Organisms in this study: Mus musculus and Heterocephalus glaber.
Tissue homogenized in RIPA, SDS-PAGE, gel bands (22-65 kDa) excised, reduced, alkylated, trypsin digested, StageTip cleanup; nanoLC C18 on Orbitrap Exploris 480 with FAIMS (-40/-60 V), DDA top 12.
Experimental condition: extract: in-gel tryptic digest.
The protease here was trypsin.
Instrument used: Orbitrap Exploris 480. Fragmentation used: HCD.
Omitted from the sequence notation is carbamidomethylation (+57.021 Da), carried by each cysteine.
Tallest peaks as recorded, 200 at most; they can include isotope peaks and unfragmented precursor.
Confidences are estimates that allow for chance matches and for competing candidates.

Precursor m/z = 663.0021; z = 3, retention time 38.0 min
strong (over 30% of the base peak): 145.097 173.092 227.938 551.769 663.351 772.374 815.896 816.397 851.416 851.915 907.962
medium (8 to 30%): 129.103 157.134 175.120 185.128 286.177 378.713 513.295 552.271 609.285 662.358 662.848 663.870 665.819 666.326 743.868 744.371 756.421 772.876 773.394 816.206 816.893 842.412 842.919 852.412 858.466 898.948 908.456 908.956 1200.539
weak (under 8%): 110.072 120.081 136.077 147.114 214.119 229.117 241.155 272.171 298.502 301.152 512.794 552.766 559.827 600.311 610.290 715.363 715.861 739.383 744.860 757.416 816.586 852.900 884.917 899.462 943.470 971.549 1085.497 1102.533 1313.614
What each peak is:
y1 +R: 175.120
y5: 756.421
y5 2+: 378.713
y9: 1102.533
y9 2+: 551.769
y10 2+ +D: 609.285
y11 2+ +L: 665.819
y12 2+ +V: 715.363
y13 2+ +G: 743.868
y14 2+ +G: 772.374
y15 2+ +S: 815.896
y16 2+ +A: 851.416
y17 2+ +L: 907.962
y18 2+ +A: 943.470
b2 +TA: 173.092
b3 +L: 286.177
y5-NH3: 739.383
y9-NH3: 1085.497
y10-NH3: 1200.539
y11-NH3: 1313.614
y16-H2O 2+: 842.412
y17-H2O 2+: 898.948
a2: 145.097
AL-CO internal: 157.134
AL internal: 185.128
GGV internal: 214.119
LD internal: 229.117
SGGV internal: 301.152
Y immonium: 136.077
y9 2+ isotope: 552.271
y11 2+ isotope: 666.326
y12 2+ isotope: 715.861
y13 2+ isotope: 744.371
y14 2+ isotope: 772.876
y15 2+ isotope: 816.397
y15 2+ 2nd isotope: 816.893
y16-H2O 2+ isotope: 842.919
y16 2+ isotope: 851.915
y16 2+ 2nd isotope: 852.412
y17 2+ isotope: 908.456
y17 2+ 2nd isotope: 908.956
Call: TALASGGVLDSSGDYRVYR
Est. probability: 0.99
Not ruled out: none in contention
Modifications: none; Calculated monoisotopic mass: 1985.9807 Da; Precursor mass error: +1.9 ppm; Bonds covered: 12 of 18; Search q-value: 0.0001; Protein match: Beta-1,4-glucuronyltransferase 1 (B4gat1, G5BWX8); Location: 65-83; Taxon: Heterocephalus glaber; Observed mass: 1985.984 Da